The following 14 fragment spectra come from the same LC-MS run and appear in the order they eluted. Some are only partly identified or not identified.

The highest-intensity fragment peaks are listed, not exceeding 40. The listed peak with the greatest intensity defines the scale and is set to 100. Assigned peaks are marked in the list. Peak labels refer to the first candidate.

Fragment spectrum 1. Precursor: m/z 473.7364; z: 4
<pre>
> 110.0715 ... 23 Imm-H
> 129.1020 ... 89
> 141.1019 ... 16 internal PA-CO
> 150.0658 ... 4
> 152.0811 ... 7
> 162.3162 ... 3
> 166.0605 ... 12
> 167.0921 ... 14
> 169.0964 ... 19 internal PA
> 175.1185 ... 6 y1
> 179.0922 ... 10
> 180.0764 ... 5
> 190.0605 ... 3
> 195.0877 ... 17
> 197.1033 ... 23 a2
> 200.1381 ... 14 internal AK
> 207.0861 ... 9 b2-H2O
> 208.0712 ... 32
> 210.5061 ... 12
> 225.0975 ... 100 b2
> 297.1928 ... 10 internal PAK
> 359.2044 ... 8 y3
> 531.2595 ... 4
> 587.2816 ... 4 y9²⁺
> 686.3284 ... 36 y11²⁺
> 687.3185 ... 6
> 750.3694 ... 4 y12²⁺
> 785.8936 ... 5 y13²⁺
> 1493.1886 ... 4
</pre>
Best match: SHPAKPTNC[Carbamidomethyl]QQQRPSR
Assignment confidence: strong, 90%
Not ruled out: none in contention

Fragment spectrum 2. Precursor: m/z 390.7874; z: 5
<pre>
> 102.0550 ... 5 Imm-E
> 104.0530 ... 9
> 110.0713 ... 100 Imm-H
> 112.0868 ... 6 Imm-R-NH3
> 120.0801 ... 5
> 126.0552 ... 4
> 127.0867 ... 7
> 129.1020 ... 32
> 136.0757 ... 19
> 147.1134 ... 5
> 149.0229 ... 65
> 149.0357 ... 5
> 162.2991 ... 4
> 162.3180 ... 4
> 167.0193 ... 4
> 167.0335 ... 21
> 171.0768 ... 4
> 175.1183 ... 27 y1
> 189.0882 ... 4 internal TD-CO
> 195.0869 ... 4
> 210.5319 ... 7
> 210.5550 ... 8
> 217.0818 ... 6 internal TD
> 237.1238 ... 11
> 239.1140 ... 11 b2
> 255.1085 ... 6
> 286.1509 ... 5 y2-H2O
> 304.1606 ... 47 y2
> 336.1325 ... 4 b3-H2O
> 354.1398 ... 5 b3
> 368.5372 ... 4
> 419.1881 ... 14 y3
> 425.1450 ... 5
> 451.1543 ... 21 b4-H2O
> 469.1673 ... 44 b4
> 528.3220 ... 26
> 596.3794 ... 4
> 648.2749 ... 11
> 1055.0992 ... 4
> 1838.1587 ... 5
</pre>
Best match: HTDDDRPPRRGLDDER
Assignment confidence: strong, 90%
Not ruled out: none in contention

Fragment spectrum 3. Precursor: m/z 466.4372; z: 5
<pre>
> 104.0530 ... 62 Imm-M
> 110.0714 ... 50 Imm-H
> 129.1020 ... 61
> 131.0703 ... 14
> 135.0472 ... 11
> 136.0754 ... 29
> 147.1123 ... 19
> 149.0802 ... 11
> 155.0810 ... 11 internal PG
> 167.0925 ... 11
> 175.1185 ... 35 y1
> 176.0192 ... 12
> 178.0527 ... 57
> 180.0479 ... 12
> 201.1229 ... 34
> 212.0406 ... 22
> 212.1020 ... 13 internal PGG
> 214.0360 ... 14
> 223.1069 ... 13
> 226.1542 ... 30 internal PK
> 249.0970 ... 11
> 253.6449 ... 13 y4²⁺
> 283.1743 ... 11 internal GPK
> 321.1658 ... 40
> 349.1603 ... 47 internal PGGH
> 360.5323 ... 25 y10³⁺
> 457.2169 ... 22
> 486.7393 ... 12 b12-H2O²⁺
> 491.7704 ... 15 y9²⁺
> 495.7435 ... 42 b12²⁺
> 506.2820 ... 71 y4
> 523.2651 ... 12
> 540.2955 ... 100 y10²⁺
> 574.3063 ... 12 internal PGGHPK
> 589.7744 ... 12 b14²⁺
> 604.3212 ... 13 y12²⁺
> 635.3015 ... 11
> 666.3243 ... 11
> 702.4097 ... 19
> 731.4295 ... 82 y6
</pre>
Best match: MPGGPKPGGGPGMGAPGGHPKPPHR
Assignment confidence: strong, 90%
Not ruled out: none in contention

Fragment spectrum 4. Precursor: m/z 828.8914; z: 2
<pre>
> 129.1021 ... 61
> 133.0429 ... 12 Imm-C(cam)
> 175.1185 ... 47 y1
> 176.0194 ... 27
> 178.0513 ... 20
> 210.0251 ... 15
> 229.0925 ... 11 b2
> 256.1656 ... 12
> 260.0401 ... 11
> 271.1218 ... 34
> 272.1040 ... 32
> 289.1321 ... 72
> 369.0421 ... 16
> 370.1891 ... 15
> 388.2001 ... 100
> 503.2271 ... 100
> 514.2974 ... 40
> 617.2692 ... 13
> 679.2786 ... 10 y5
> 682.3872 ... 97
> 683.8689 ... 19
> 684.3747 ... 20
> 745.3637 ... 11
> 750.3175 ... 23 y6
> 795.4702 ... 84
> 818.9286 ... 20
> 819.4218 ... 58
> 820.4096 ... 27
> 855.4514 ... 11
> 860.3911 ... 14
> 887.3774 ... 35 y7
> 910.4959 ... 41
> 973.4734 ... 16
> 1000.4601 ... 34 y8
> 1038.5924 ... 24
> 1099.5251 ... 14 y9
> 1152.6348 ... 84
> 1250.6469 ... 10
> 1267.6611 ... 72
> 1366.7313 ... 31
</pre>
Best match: NNSELVLHASEC[Carbamidomethyl]QR
Assignment confidence: strong, 90%
Not ruled out: none in contention

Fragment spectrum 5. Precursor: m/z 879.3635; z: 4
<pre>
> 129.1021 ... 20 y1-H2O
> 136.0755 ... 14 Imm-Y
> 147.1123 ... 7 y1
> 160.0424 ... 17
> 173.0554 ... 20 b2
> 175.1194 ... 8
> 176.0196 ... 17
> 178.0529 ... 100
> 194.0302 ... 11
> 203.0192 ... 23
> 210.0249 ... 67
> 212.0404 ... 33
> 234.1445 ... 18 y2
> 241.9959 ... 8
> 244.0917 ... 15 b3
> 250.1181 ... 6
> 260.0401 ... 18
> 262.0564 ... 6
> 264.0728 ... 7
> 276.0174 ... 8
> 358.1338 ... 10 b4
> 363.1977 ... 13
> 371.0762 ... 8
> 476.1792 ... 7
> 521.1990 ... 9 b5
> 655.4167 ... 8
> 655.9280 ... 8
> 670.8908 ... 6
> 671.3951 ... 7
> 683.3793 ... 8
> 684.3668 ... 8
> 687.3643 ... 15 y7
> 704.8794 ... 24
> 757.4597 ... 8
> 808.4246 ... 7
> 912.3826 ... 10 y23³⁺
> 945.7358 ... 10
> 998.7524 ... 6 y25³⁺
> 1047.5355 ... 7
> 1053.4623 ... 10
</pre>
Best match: DGANYC[Carbamidomethyl]VTC[Carbamidomethyl]FDSHC[Carbamidomethyl]ANIC[Carbamidomethyl]QEC[Carbamidomethyl]HKPIGADSK
Assignment confidence: strong, 90%
Not ruled out: none in contention

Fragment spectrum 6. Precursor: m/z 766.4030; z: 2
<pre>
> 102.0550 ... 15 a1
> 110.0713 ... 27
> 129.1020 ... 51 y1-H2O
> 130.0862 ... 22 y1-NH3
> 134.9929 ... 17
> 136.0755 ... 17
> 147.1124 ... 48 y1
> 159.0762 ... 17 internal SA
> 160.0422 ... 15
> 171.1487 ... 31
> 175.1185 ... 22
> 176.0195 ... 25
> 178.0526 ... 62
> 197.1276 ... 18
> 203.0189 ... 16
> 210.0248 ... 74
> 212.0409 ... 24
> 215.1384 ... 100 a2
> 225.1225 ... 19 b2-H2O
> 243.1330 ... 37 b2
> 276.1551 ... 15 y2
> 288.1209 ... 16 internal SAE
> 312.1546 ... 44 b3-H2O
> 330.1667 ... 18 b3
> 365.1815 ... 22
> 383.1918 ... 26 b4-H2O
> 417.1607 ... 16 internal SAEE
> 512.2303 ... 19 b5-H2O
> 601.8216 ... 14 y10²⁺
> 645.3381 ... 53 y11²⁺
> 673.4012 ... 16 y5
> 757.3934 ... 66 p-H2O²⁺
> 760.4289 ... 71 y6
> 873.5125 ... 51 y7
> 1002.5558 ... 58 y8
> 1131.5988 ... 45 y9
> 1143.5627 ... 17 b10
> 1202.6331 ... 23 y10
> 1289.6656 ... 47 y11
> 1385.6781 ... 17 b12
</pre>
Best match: ELSAEELSQRLEK
Assignment confidence: very strong, 99%
Not ruled out: none in contention

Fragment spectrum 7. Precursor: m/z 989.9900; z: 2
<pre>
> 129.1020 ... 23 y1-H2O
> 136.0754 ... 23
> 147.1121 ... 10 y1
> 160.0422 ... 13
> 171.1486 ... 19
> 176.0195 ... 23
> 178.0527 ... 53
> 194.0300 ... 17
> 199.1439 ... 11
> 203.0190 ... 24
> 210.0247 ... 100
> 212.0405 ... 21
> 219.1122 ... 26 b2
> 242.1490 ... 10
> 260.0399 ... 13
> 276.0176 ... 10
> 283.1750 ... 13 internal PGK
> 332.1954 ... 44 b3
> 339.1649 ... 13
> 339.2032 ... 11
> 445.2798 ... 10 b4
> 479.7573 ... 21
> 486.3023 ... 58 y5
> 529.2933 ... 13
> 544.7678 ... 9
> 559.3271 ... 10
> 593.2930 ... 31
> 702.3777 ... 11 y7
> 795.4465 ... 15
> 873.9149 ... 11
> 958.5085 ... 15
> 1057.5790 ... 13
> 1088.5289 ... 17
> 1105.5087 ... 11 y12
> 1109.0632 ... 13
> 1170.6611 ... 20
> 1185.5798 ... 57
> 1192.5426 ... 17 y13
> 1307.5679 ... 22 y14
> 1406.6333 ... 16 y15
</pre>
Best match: FALLQVDSGSGSDSEPGKGK
Assignment confidence: very strong, 99%
Not ruled out: none in contention

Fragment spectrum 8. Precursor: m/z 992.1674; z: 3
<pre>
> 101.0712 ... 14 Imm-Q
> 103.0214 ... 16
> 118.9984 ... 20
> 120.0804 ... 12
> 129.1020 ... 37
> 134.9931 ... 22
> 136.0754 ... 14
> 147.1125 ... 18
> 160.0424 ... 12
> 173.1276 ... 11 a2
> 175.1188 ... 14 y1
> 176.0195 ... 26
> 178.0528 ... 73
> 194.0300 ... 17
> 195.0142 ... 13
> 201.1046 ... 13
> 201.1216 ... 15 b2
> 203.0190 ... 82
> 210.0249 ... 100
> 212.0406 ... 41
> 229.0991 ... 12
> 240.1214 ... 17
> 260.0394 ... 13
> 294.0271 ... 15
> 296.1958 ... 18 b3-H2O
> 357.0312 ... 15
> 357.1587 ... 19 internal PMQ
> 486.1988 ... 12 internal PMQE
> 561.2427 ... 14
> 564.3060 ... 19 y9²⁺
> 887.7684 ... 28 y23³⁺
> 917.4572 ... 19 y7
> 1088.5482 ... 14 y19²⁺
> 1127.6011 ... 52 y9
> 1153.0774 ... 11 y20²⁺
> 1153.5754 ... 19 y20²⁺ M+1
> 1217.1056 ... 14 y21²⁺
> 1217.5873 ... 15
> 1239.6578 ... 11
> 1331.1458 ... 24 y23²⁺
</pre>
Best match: LSLPMQETQLC[Carbamidomethyl]STASSLPLEKEEQVR
Assignment confidence: strong, 90%
Not ruled out: none in contention

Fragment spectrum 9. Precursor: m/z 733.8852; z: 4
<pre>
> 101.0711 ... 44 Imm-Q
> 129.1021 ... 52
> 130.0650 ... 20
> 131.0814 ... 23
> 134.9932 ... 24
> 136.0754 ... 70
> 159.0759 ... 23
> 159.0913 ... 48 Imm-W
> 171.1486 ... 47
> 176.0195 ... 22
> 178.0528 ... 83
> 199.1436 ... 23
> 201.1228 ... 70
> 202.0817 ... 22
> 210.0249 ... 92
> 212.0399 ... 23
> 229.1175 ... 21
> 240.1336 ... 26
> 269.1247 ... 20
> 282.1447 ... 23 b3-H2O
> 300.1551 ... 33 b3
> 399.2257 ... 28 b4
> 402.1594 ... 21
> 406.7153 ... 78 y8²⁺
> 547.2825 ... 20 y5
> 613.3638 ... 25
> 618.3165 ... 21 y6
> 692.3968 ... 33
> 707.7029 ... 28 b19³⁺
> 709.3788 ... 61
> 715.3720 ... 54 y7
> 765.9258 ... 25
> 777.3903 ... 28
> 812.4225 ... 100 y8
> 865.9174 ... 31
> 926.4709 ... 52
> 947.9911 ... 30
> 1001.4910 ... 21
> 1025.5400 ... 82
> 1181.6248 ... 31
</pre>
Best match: [Acetyl]-ASVVVKTIWQSKEIHEAGDPPAGVESR
Assignment confidence: weak, 60%
Not ruled out: none in contention

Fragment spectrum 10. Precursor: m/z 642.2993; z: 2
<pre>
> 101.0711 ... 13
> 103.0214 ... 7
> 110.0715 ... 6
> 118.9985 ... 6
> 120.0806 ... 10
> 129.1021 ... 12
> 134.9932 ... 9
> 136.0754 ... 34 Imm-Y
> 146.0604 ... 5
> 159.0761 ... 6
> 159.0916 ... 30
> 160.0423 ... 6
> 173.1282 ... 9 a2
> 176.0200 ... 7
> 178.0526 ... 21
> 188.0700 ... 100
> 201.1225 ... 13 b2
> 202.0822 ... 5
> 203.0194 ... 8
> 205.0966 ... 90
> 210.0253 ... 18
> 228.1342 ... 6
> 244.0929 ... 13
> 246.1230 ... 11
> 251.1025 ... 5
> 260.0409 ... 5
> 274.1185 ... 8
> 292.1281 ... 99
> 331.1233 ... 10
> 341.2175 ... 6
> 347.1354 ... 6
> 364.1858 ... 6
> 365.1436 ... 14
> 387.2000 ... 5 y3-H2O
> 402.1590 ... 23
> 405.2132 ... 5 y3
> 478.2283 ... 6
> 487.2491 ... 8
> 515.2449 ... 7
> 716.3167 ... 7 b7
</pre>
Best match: TVEMSPAYTER
Assignment confidence: strong, 90%
Not ruled out: none in contention

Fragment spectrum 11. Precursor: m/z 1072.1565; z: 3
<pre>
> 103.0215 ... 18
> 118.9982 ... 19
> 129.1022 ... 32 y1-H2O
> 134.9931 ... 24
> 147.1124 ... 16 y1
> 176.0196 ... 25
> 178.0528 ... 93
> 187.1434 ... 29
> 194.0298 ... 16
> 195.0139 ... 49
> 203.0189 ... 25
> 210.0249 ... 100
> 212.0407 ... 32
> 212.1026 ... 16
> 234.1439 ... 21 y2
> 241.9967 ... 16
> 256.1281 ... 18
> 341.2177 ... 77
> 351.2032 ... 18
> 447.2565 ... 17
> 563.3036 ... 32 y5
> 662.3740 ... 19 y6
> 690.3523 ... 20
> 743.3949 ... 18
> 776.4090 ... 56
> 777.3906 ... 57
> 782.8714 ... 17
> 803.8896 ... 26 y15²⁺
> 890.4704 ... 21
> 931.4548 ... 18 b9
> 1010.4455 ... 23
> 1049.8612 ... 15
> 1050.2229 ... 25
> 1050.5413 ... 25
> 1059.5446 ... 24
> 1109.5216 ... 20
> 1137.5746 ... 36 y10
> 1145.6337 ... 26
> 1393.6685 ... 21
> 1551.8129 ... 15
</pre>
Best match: AVSMSDINLLSDC[Carbamidomethyl]SDPNGNSPQSYVTDLSK
Assignment confidence: weak, 60%
Not ruled out: none in contention

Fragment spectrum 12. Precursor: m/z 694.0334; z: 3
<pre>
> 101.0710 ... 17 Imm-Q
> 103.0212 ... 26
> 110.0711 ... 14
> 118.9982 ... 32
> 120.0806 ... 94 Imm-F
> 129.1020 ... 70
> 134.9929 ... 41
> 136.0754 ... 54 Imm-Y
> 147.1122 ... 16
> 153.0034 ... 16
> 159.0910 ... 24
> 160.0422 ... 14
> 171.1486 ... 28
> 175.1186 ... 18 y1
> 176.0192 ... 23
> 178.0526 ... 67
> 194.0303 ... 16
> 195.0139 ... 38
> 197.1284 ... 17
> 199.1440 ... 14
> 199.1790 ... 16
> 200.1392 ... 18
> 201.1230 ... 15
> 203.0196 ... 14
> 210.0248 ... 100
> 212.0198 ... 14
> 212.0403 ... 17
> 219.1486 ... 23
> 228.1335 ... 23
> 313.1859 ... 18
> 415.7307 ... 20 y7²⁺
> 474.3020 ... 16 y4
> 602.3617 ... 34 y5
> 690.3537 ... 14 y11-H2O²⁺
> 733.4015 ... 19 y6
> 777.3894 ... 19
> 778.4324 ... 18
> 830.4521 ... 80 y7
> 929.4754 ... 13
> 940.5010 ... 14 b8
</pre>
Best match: VDQNLLKEYFPMQVVTR
Assignment confidence: strong, 90%
Not ruled out: none in contention

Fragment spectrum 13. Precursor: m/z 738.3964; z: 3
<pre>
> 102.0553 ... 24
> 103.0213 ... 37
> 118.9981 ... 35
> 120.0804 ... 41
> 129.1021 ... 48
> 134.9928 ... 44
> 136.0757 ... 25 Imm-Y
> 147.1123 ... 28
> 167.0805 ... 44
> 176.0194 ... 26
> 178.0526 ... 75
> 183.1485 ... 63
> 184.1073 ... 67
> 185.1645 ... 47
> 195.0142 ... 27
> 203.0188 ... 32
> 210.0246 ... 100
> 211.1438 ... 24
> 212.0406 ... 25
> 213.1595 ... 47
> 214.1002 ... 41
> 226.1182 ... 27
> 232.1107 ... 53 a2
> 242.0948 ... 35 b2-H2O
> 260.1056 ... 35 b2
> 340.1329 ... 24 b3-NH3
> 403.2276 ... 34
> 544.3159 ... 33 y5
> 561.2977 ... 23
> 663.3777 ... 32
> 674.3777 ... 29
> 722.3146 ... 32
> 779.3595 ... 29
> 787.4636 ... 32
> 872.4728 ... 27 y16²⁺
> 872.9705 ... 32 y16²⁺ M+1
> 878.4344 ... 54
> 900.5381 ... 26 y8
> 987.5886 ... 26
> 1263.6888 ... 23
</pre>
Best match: QMPLPAGIYNLDDLKALGQR
Assignment confidence: weak, 60%
Not ruled out: none in contention

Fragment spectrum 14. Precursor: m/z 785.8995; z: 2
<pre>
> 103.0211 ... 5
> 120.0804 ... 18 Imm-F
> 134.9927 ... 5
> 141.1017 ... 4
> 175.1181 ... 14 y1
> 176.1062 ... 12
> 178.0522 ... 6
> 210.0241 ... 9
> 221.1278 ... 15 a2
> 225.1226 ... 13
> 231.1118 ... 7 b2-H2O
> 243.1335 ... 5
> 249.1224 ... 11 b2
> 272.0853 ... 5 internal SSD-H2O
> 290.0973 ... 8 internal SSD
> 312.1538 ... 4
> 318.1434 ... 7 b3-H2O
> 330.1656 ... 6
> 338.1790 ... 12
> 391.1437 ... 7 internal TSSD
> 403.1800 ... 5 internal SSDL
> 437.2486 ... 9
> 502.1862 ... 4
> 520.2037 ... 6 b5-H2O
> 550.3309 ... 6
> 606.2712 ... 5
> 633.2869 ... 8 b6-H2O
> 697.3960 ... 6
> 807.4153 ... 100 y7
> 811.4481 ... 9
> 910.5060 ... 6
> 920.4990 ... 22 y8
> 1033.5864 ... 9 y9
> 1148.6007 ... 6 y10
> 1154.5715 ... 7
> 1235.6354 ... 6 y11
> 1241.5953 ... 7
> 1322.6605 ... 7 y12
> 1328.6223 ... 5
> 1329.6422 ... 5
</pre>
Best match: FTSSDLLPSGMFLR
Assignment confidence: very strong, 99%
Not ruled out: none in contention

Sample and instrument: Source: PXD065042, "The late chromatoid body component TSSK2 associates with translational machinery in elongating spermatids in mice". Source organism: Mus musculus. Sample conditions: strain: C57BL/6; material: testis lysate; treatment: anti-TSSK2 immunoprecipitation; extract: co-immunoprecipitation on Protein G beads. Digest: trypsin. Mass spectrometer: Q Exactive HF. Fragmentation method: HCD.